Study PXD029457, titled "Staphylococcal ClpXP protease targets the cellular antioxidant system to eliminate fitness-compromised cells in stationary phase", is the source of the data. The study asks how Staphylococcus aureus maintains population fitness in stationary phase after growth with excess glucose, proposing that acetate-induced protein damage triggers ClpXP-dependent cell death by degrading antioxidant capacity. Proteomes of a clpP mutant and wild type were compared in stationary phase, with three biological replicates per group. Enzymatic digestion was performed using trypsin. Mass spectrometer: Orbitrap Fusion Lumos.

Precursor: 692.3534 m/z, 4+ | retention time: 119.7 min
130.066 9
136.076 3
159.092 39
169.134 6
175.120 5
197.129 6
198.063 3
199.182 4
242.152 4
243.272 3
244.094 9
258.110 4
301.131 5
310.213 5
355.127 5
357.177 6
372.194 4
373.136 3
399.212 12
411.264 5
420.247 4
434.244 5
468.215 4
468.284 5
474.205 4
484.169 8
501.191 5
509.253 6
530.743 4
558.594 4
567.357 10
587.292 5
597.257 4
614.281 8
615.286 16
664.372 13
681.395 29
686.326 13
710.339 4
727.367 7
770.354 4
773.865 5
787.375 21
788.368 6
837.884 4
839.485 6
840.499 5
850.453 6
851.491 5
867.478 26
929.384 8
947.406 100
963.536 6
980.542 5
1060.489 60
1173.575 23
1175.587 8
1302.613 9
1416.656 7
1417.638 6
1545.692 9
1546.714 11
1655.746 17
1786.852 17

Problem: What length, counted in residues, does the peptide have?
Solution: 24 residues.

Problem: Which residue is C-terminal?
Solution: R, arginine.

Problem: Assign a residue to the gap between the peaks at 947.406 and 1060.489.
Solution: Here the gap is 113.083, a match for leucine or isoleucine (L/I) with its residue mass of 113.084.

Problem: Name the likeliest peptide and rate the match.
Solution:
1. PVLTGVNWLIQENELIC(+57.02)TATDSHR (confidence 99%)

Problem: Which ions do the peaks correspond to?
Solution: y1 (175.120), y3 (399.212), y5 (615.286), y6 (686.326), y7 (787.375), y8 (947.406), y8(2+) (474.205), y9 (1060.489), y9(2+) (530.743), y10 (1173.575), y10(2+) (587.292), y11 (1302.613), y12 (1416.656), y13 (1545.692), y14(3+) (558.594), y15 (1786.852), b2 (197.129), b3 (310.213), b4 (411.264), b5 (468.284), b6 (567.357), b7 (681.395), b8 (867.478), y7-NH3 (770.354), y8-H2O (929.384), y14-H2O (1655.746), b7-NH3 (664.372), b8-NH3 (850.453), b9-NH3 (963.536), a2 (169.134), a8 (839.485), internal IQ (242.152), internal EN (244.094), internal QE (258.110), internal NW (301.131), internal ENE-H2O (355.127), internal NEL (357.177), internal ENE (373.136), imm. W (159.092)

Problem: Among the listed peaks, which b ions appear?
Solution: b2, b3, b4, b5, b6, b7 and b8.

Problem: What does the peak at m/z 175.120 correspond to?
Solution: At m/z 175.120: y1, corresponding to the last residue (R), charge 1+.

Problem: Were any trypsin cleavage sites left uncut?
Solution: No, none.

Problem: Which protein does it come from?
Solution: Beta sliding clamp (dnaN, P0A024), residues 161 to 184.